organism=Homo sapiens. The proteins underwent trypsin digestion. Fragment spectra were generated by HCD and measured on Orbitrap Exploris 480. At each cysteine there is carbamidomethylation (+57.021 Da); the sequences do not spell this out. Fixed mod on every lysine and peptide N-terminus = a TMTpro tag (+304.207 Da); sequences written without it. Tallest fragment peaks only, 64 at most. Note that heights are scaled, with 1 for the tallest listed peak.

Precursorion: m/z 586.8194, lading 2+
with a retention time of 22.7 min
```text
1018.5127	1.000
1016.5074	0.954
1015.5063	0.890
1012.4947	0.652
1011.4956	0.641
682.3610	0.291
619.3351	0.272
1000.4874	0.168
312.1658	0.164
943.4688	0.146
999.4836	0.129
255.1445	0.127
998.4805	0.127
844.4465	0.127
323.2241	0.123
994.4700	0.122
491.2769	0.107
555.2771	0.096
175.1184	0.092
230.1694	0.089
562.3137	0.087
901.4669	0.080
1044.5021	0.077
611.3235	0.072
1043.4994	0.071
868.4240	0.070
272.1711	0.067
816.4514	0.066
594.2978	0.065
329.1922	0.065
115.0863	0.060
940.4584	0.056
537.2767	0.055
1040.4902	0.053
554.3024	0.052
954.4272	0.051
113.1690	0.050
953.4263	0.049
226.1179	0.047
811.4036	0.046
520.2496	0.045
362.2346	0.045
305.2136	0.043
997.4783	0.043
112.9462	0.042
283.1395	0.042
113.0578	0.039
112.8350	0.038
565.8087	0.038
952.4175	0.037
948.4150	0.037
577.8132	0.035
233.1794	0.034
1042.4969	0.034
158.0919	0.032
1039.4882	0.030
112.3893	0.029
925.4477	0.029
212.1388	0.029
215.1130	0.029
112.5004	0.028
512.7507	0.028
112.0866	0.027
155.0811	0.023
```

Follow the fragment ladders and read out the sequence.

In neutral form, the 2+ precursor at m/z 586.8194 has a mass of 1171.624 Da.

y ladder from the C-terminus, baseline water + proton = 19.018:
y1 175.1184: +156.1006 = R
y2 272.1711: +97.0527 = P
y3 329.1922: +57.0211 = G
y5 554.3024: +225.1102 = maybe P + Q; order not shown
y6 611.3235: +57.0211 = G
y7 682.3610: +71.0375 = A
y8 811.4036: +129.0426 = E
Intact peptide (MH+) less the final y ion: 361.23 = G with the terminal +304.21

b ladder from the N-terminus, baseline proton = 1.007:
b1 362.2346: +361.2273 = G with the terminal +304.21
b2 491.2769: +129.0423 = E
b3 562.3137: +71.0368 = A
b4 619.3351: +57.0214 = G
b6 844.4465: +225.1114 = maybe P + Q; order not shown
b7 901.4669: +57.0204 = G
Final b -> MH+ less water: 253.15 = maybe P + R; order not shown

From these steps alone: GEAG(225.1114 Da)GPR.

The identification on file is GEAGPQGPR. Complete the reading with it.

Gap 225.1114 -> PQ (225.111)
The whole peptide comes to 1171.627 Da, against 1171.624 measured.

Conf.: very high
Assignments:
- 112.0866: immonium R-NH3
- 158.0919: y1-NH3
- 175.1184: y1
- 226.1179: internal-AGP
- 255.1445: y2-NH3
- 272.1711: y2
- 283.1395: internal-GPQ
- 305.2136: cleaved tag
- 312.1658: y3-NH3
- 329.1922: y3
- 362.2346: b1
- 491.2769: b2
- 537.2767: y5-NH3
- 554.3024: y5
- 562.3137: b3
- 577.8132: precursor-H2O++
- 594.2978: y6-NH3
- 611.3235: y6
- 619.3351: b4
- 682.3610: y7
- 811.4036: y8
- 816.4514: a6
- 844.4465: b6
- 901.4669: b7